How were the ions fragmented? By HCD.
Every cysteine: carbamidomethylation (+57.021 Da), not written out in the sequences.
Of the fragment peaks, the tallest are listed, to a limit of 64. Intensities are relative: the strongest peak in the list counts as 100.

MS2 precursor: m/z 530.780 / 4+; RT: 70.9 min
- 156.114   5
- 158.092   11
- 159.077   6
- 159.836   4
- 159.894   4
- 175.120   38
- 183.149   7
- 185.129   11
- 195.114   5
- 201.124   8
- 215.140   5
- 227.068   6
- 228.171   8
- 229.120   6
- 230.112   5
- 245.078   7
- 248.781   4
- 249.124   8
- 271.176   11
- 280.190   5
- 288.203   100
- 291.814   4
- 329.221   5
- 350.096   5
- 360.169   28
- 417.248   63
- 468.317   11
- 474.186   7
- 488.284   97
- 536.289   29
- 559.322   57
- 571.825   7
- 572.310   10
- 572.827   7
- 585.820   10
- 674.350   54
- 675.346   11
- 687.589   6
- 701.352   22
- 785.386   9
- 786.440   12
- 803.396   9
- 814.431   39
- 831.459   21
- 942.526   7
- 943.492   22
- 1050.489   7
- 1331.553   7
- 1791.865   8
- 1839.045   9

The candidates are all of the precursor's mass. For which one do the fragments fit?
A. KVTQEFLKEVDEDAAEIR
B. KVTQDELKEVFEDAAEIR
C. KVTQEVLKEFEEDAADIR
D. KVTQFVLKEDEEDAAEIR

B (KVTQDELKEVFEDAAEIR). Matched b and y ions: 10 for A, 16 for B, 5 for C and 10 for D.

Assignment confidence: confident
Peak labels: 175.120 (y1), 288.203 (y2), 417.248 (y3), 488.284 (y4), 559.322 (y5), 674.350 (y6), 803.396 (y7), 1791.865 (y15), 228.171 (b2), 329.221 (b3), 572.310 (b5), 701.352 (b6), 814.431 (b7), 942.526 (b8), 536.289 (b9++), 585.820 (b10++), 158.092 (y1-NH3), 271.176 (y2-NH3), 785.386 (y7-H2O), 786.440 (a7), 201.124 (int(VT)), 227.068 (int(DE-H2O)), 229.120 (int(EV)), 230.112 (int(TQ)), 245.078 (int(DE)), 474.186 (int(TQDE))